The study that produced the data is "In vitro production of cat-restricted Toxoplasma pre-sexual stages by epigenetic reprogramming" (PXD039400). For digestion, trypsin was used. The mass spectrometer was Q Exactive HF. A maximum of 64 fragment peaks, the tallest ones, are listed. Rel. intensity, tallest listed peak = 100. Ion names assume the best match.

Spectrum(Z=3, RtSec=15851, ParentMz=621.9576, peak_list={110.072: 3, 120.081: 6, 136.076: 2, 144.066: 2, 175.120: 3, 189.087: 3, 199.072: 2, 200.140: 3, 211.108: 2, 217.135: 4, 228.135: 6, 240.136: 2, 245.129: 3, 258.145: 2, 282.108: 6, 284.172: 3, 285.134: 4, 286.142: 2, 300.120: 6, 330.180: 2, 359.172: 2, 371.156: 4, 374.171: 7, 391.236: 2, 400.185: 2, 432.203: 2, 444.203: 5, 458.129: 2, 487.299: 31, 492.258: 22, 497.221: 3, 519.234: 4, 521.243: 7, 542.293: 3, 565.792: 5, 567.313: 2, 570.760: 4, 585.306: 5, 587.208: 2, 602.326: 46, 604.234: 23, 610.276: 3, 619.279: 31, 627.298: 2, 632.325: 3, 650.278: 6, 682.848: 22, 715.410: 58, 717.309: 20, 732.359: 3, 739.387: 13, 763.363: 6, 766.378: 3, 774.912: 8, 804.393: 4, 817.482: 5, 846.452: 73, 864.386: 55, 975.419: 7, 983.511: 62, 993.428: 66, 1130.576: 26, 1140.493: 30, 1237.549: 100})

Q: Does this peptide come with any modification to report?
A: Yes (carbamidomethylation on C12 and carbamidomethylation on C13).

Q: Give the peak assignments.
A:
- y2+ +HK, 284.172
- y3+ +C[+57.0215], 444.203
- y4+ +C[+57.0215], 604.234
- y5+ +I, 717.309
- y6+ +F, 864.386
- y7+ +E, 993.428
- y7++, 497.221
- y8+ +F, 1140.493
- y8++, 570.760
- y9+ +P, 1237.549
- y9++, 619.279
- b3+ +DGL, 286.142
- b4+ +N, 400.185
- y4-NH3+, 587.208
- y7-H2O+, 975.419
- b6-NH3+, 610.276
- a3+, 258.145
- int. LN-CO, 200.140
- int. PF-CO, 217.135
- int. LN, 228.135
- int. PF, 245.129
- int. NPF, 359.172
- int. PFE, 374.171
- int. C[+57.0215]C[+57.0215]H, 458.129
- int. PFEF, 521.243
- H immonium, 110.072
- F immonium, 120.081

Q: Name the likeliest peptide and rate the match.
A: DGLNLNPFEFIC[+57.0215]C[+57.0215]HK (prob. 0.99)